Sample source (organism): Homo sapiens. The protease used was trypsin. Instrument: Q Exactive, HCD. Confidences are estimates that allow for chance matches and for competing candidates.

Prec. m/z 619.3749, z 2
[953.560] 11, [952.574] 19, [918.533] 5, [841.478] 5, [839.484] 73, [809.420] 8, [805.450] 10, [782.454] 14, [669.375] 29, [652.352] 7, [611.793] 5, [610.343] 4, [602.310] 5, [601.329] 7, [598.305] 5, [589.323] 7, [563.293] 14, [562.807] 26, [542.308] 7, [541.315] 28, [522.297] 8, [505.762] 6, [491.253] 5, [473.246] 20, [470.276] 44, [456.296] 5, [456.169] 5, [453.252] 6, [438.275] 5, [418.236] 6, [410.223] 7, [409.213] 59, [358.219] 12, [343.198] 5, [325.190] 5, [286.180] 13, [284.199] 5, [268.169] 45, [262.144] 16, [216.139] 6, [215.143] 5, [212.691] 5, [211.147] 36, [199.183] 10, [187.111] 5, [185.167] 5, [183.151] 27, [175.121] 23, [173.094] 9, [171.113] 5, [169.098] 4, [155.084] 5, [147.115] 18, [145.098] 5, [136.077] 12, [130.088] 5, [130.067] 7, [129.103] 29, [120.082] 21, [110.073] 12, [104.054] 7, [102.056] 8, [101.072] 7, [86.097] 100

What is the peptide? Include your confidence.
ATLLGLQAPPTR
Estimated confidence: 99%
Competing matches: nothing close

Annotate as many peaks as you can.
175.121 [y1], 470.276 [y4], 541.315 [y5], 669.375 [y6], 782.454 [y7], 839.484 [y8], 952.574 [y9], 173.094 [b2], 286.180 [b3], 453.252 [y4-NH3], 652.352 [y6-NH3], 155.084 [b2-H2O], 268.169 [b3-H2O], 438.275 [b5-H2O], 145.098 [a2], 169.098 [int(AP)], 171.113 [int(LG)], 215.143 [int(TL)], 284.199 [int(LLG)], 86.097 [imm L/I], 101.072 [imm Q]

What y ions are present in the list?
y1, y4, y5, y6, y7, y8 and y9.

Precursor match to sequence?
Calc. m/z 619.3668, error +13.1 ppm.

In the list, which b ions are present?
b2 and b3.